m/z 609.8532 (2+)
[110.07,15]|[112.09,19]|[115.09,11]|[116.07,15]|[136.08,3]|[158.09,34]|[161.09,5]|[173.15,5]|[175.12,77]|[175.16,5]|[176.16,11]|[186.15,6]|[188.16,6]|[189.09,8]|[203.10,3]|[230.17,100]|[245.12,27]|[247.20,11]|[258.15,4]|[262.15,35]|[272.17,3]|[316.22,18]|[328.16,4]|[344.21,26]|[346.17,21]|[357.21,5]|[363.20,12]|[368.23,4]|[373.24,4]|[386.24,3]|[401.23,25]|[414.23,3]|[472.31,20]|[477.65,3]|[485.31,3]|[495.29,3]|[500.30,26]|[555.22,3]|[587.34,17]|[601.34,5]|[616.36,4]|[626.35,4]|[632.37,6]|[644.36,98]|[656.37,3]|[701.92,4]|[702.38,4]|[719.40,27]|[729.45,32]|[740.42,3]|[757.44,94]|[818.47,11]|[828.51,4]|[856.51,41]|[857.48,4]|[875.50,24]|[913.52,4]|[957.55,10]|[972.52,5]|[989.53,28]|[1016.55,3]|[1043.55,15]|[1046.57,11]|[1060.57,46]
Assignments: 230.17 is whole tag, 644.36 is b_5, 757.44 is b_6, 175.12 is y_1, 856.51 is b_7, 262.15 is y_2, 158.09 is y_1-NH3, 729.45 is a_6, 245.12 is y_2-NH3, 719.40 is y_7, 500.30 is b_3, 344.21 is b_1, 401.23 is b_2, 875.50 is y_9, 346.17 is y_3-NH3, 472.31 is a_3, 112.09 is imm R-NH3, 316.22 is a_1, 587.34 is b_4, 363.20 is y_3, 818.47 is y_8, 957.55 is b_8, 189.09 is internal TS, 632.37 is y_6, 601.34 is p-NH3 2+, 357.21 is internal VSGL, 161.09 is internal TS-CO, 258.15 is internal SGL, 857.48 is y_9-H2O, 626.35 is b_5-H2O, 828.51 is a_7, 702.38 is y_7-NH3, 373.24 is a_2, 616.36 is a_5, 740.42 is b_6-NH3
Peptide call: (+229.16)-NGVSGLVTSR
ID confidence: high, 99%
Could also be: -
Modified residues: a TMT 6/10/11-plex tag on the N-terminus
Formula: C48[13C]4H92N15[15N]O17
Theoretical neutral mass: 1217.6931 Da
Bond coverage: 9 of 9
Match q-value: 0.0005
Protein: Ephrin type-A receptor 2 (EPHA2, P29317)
Order not shown by the fragments: none

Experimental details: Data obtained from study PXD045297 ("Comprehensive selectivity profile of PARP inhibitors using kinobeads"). Sample organism: Homo sapiens. Kinobeads competition pull-down with PARP inhibitors (olaparib, talazoparib, niraparib) in a lysate mix of human cell lines and placenta, in a 9-point dose-response with TMT quantification. The aim is to find kinase off-targets of each inhibitor. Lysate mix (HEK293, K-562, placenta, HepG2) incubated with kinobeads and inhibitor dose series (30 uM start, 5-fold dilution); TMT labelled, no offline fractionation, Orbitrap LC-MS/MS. Sample details: material: lysate mix of HEK293, K-562, HepG2 cells and placenta; method: kinobeads pull-down, TMT labelled. Digested with trypsin.